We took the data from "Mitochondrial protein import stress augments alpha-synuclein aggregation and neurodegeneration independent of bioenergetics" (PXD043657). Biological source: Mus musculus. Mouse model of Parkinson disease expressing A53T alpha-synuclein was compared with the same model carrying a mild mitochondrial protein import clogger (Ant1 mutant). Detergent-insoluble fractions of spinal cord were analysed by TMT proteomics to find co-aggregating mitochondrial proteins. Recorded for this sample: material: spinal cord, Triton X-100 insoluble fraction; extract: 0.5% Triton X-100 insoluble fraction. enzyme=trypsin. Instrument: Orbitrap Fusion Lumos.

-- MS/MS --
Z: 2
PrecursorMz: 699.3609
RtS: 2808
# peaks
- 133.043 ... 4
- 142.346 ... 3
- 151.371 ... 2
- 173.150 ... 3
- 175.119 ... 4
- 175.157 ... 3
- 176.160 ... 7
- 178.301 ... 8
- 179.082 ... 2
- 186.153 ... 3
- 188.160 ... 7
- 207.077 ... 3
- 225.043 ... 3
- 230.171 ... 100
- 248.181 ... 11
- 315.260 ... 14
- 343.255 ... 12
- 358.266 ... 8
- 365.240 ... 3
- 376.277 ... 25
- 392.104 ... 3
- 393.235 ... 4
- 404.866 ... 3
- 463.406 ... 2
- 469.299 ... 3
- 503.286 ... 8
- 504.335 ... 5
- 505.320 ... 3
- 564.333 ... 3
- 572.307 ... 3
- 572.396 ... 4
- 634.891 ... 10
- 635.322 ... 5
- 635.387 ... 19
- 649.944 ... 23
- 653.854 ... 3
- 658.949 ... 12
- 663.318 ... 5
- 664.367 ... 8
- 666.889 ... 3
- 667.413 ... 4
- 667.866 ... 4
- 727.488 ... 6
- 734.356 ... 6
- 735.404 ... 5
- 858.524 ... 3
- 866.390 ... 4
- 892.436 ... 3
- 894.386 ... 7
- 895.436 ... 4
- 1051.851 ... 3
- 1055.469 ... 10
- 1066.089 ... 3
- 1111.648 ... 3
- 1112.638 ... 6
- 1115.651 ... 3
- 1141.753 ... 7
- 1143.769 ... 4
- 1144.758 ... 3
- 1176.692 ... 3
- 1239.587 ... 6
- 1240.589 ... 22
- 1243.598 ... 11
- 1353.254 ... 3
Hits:
- [+229.1629]-IC[+57.0215]C[+57.0215]AC[+57.0215]QK[+229.1629], probability 99%
Modified residues: a TMT 6/10/11-plex tag on the N-terminus, carbamidomethylation on C2, carbamidomethylation on C3, carbamidomethylation on C5 and a TMT 6/10/11-plex tag on K7; Error: +3.0 ppm; Explained intensity: 48%; Backbone bonds with an ion: 6 of 6; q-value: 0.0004; Neutral mass: 1396.707 Da; Peptide ends: one end was not made by the enzyme
Fragment matches: imm C(cam) (133.04) | intact tag (230.17) | a1 (315.26) | b1 (343.26) | y1-H2O (358.27) | y1 (376.28) | int(C[+57.0215]C[+57.0215]A) (392.10) | b2 (503.29) | y2 (504.34) | a3 (635.32) | b3 (663.32) | y3 (664.37) | b4 (734.36) | y4 (735.40) | a5 (866.39) | b5 (894.39) | y5 (895.44) | y6 (1055.47)